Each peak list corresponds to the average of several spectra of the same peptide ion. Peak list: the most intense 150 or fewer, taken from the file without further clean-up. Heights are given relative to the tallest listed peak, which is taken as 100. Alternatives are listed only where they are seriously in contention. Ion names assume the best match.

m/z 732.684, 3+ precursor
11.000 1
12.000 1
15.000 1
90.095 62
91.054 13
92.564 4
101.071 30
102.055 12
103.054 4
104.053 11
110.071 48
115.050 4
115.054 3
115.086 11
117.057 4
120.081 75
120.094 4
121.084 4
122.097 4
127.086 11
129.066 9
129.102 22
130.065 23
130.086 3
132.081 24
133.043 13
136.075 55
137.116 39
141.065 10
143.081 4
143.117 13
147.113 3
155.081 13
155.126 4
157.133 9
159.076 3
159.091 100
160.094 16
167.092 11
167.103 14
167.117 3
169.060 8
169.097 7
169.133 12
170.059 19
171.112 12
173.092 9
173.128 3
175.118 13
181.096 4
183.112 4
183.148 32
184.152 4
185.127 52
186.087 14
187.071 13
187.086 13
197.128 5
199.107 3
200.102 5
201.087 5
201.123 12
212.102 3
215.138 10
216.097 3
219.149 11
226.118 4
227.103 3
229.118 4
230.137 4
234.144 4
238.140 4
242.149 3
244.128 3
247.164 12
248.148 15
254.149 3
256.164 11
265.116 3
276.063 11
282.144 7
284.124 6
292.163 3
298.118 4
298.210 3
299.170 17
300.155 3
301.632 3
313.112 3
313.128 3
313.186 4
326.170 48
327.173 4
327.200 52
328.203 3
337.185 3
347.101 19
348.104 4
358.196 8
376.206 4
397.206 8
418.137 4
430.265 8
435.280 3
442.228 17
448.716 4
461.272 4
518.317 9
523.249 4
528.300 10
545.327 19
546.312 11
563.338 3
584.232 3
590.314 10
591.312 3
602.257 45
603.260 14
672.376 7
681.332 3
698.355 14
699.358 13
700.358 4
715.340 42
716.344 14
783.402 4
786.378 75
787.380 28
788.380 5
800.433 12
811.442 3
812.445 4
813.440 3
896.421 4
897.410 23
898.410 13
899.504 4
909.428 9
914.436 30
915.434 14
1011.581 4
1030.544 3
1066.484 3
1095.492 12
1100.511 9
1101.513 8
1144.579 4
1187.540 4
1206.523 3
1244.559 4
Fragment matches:
  159.091 immonium W
  786.378 y7
  327.200 y3
  185.127 y1
  326.170 int PLD
  602.257 y5
  715.340 y6
  101.071 a1
  914.436 y8
  787.380 y7 M+1
  897.410 y8-NH3
  347.101 int C[+57.0215]DA
  442.228 y4
  299.170 int QGI
  160.094 immonium W M+1
  603.260 y5 M+1
  915.434 y8 M+1
  716.344 y6 M+1
  898.410 y8-NH3 M+1
  133.043 immonium C(cam)
  102.055 immonium E
  256.164 y2
  1100.511 y9
  1101.513 y9 M+1
  397.206 int PLDA
  788.380 y7 M+2
  313.186 int QAI
  896.421 y8-H2O
  448.716 y8-H2O++
  1187.540 y10
  348.104 int C[+57.0215]DA M+1
  1244.559 y11
  327.173 int PLD M+1
  418.137 int C[+57.0215]DAA
  167.117 y1-H2O
  328.203 y3 M+1
  300.155 int LDA
  216.097 int AGS
  301.632 y5++
Interpretation: QEQGIPLDAGSWQAIC[+57.0215]DAAR[+10.0083], 0.99
PTMs: carbamidomethylation on C16 and a heavy SILAC label on R20; Formula: C86[13C]6H144N24[15N]4O32S; Calculated monoisotopic mass: 2195.0305 Da; Intensity explained: 42%; Cleavages seen: 11 of 19; Residues the ladder does not order: Q1-A9

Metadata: The sample originates from Escherichia coli. Dissociation method: HCD.